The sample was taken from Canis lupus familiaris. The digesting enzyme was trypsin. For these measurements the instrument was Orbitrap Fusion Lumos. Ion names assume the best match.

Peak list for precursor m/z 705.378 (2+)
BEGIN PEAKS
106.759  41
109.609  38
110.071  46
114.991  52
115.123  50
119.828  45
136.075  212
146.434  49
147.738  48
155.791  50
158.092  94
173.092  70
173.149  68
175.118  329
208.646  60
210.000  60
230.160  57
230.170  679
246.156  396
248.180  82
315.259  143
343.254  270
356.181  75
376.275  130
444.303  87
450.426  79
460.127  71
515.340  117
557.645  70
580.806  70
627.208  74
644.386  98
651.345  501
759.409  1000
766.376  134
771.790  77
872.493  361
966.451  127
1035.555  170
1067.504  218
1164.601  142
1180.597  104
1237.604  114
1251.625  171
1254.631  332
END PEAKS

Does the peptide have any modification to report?
Yes, namely a TMT 6/10/11-plex tag on the N-terminus.

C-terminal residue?
Arginine, i.e. R.

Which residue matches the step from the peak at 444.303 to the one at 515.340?
For a gap of 71.037, the match is alanine (A), with residue mass 71.037.

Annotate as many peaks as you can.
175.118 y1, 246.156 y2, 651.345 y5, 766.376 y6, 966.451 y8, 1067.504 y9, 343.254 b1, 444.303 b2, 515.340 b3, 644.386 b4, 759.409 b5, 872.493 b6, 1035.555 b7, 1164.601 b8, 158.092 y1-NH3, 315.259 a1, 173.092 internal TA, 136.075 imm. Y, 230.170 intact tag

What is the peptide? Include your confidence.
[TMT6plex]-LTAEDLYEAR
Est. probability: 99%
Next best: none found

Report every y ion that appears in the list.
y1, y2, y5, y6, y8 and y9.